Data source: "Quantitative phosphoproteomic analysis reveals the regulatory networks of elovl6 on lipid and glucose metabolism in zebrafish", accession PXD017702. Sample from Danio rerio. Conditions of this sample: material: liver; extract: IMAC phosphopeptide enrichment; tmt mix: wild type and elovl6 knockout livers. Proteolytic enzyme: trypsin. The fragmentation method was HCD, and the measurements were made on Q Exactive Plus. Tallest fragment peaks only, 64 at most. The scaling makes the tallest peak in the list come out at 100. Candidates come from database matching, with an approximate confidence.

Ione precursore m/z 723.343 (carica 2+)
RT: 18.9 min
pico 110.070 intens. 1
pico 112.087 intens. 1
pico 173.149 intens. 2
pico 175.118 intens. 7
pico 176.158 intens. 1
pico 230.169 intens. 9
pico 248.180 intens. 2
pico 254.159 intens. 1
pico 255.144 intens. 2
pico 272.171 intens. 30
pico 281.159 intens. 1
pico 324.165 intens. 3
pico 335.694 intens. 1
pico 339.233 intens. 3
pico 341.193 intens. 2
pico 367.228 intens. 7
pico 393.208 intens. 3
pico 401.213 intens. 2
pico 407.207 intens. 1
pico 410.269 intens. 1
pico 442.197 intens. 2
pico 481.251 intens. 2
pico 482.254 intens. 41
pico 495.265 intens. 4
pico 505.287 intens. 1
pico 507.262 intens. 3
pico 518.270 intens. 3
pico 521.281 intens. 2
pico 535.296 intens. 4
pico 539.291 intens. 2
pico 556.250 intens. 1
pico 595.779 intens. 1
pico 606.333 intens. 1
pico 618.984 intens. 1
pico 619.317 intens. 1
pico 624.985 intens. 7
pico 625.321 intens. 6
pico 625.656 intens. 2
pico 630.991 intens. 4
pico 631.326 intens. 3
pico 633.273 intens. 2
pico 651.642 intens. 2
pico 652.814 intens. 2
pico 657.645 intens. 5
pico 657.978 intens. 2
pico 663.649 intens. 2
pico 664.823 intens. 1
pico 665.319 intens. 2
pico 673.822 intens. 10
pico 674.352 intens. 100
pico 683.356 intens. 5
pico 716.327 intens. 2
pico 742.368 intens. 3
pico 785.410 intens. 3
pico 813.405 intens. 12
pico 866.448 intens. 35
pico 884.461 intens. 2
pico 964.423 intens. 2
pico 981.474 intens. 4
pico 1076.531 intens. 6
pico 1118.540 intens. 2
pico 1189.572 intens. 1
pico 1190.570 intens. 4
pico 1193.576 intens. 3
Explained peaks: y1 = 175.118; y2 = 272.171; y5 = 633.273; y8 = 964.423; b1 = 367.228; b2 = 482.254; b4 = 742.368; b5 = 813.405; b5^2 = 407.207; y2-H2O = 254.159; y2-NH3 = 255.144; y3-H3PO4 = 341.193; y5-H3PO4 = 535.296; y6-H3PO4 = 606.333; y8-H3PO4 = 866.448; y9-H3PO4 = 981.474; b8-H3PO4 = 1076.531; a1 = 339.233; a5 = 785.410; precursor-H3PO4^2 = 674.352; imm. H = 110.070; imm. R-NH3 = 112.087; whole tag = 230.169
Candidates:
1. [+229.1629]-HDPYAPPS[+79.9663]PR - firm, 99%
PTMs: a TMT 6/10/11-plex tag on the N-terminus and phosphorylation on S8
Molecular formula: C59[13C]4H94N16[15N]O20P
Calculated monoisotopic mass: 1444.6703 Da
Explained intensity: 72%
Protein match: RNA-binding protein 14 (zgc:77262, Q6P0G2)
Protein's organism: Danio rerio
Precursor neutral mass: 1444.671 Da
Stretches of unproven order: P3-Y4, P6-S8